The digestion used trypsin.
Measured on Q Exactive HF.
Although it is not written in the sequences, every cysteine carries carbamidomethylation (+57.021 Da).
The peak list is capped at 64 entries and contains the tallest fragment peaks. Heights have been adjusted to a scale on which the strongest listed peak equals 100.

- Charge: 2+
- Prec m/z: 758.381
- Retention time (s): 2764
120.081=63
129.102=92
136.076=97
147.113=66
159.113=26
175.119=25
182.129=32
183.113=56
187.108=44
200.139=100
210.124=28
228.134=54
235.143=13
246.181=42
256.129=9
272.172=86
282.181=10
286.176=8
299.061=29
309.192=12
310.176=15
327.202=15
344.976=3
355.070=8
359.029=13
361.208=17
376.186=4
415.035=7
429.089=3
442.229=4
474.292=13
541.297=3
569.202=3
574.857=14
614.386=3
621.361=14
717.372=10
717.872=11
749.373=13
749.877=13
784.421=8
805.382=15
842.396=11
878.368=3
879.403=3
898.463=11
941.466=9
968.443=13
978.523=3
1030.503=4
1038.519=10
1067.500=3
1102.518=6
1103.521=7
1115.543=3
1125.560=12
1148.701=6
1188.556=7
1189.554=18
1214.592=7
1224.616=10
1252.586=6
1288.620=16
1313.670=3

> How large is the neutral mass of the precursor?
Result 1514.747 Da; calc: (m/z − 1.00728) × 2.

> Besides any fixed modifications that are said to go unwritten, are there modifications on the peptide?
Affirmative: oxidation on M6.

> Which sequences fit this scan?
QVVSGM(ox)NYFLDVK - 99%

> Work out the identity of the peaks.
imm F (120.081), y1-H2O (129.102), imm Y (136.076), y1 (147.113), VS-CO internal (159.113), VS internal (187.108), a2 (200.139), b2-H2O (210.124), b2 (228.134), y2 (246.181), VVS internal (286.176), b3-H2O (309.192), b3-NH3 (310.176), b3 (327.202), y3 (361.208), FLD internal (376.186), y4 (474.292), y5 (621.361), precursor-H2O(2+) (749.373), precursor-H2O(2+) M+1 (749.877), y6 (784.421), b8-NH3 (878.368), y7 (898.463), y9-CH4SO (1038.519), y9 (1102.518), y9 M+1 (1103.521), y10-CH4SO (1125.560), y10 (1189.554), y11 (1288.620)